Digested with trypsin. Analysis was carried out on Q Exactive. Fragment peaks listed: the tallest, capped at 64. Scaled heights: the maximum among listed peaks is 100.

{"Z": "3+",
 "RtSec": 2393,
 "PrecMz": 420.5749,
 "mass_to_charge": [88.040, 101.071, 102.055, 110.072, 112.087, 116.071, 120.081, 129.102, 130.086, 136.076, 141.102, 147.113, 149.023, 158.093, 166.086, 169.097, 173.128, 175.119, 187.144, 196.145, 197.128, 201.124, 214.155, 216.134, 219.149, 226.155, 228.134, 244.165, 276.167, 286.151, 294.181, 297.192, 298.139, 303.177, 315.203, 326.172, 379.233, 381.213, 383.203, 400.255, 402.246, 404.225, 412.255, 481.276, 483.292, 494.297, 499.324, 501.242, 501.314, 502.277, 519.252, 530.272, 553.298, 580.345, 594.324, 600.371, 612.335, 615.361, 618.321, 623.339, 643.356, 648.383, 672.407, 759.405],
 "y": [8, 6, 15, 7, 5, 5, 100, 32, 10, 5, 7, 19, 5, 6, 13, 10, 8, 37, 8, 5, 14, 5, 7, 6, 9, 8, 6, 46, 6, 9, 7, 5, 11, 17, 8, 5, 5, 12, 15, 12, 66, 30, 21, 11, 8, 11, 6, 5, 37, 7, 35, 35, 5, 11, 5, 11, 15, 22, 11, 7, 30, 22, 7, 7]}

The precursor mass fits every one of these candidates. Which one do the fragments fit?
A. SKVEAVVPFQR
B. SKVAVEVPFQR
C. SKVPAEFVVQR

SKVPAEFVVQR (C). Series b and y, matched ions: 4 for A, 4 for B and 11 for C.

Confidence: secure
Ion assignments:
175.119 y1
303.177 y2
402.246 y3
501.314 y4
648.383 y5
216.134 b2
315.203 b3
412.255 b4
483.292 b5
612.335 b6
759.405 b7
158.093 y1-NH3
286.151 y2-NH3
297.192 b3-H2O
594.324 b6-H2O
298.139 int PAE
101.071 Q immonium
102.055 E immonium
112.087 R-NH3 immonium
120.081 F immonium
Probable second peptide in the scan: RPEFIVDGATR/3 at m/z 420.90, with y2 276.167, b3 383.203, y4 404.225, y5 519.252, b4 530.272, y6 618.321, b5 643.356